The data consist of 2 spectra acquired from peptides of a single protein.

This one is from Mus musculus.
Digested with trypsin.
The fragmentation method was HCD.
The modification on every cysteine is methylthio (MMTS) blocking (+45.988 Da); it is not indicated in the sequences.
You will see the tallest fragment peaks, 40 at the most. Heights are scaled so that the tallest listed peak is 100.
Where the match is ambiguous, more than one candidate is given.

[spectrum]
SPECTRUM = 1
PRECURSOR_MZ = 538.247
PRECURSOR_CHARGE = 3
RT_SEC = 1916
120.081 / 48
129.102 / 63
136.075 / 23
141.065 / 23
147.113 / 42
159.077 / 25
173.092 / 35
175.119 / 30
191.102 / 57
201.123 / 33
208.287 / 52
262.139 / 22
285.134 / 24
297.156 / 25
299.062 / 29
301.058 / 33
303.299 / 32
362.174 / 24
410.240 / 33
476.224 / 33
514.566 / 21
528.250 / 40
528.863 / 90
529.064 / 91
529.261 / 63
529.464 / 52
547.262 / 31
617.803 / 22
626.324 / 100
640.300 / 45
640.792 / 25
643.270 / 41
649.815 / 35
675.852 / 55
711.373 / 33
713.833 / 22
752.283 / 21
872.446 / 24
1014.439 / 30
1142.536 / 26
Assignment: ADFHKEELDEHDK (confidence 0.99)
Assigned peaks:
- immonium F, 120.081
- y1-H2O, 129.102
- y1, 147.113
- a2, 159.077
- y2, 262.139
- y11^3, 476.224
- y12^3, 514.566
- y10^2, 640.300
- y5, 643.270
- y11^2, 713.833
- y8, 1014.439
- y9, 1142.536

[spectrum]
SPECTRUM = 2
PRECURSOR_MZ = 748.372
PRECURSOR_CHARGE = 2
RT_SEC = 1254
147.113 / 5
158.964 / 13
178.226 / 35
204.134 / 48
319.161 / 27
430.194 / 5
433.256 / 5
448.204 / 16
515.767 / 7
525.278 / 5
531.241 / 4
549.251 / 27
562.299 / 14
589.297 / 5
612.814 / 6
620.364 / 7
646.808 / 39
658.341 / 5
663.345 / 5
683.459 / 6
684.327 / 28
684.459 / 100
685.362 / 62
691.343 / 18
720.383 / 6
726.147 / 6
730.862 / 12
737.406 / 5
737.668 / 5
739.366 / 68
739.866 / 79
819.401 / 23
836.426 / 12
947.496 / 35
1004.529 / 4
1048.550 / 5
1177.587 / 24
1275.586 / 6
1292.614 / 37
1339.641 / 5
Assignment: RYLEEQKTEN[+0.9840]GK (confidence 0.99)
Assigned peaks:
- y1, 147.113
- y2, 204.134
- y3, 319.161
- y4-H2O, 430.194
- b3, 433.256
- y4, 448.204
- b8-H2O^2, 515.767
- y5-H2O, 531.241
- y5, 549.251
- b4, 562.299
- b9^2, 589.297
- b10^2, 646.808
- a5, 663.345
- b5, 691.343
- prec-H2O^2, 739.366
- prec-NH3^2, 739.866
- b6, 819.401
- b7, 947.496
- b8, 1048.550
- b9, 1177.587
- b10-NH3, 1275.586
- b10, 1292.614
- y11, 1339.641

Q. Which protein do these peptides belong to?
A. Thyroid hormone receptor-associated protein 3 (Thrap3, Q569Z6).

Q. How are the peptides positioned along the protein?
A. RYLEEQKTENGK (347-358), ADFHKEELDEHDK (420-432).

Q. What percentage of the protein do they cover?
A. 25 of 951 residues; coverage 3%.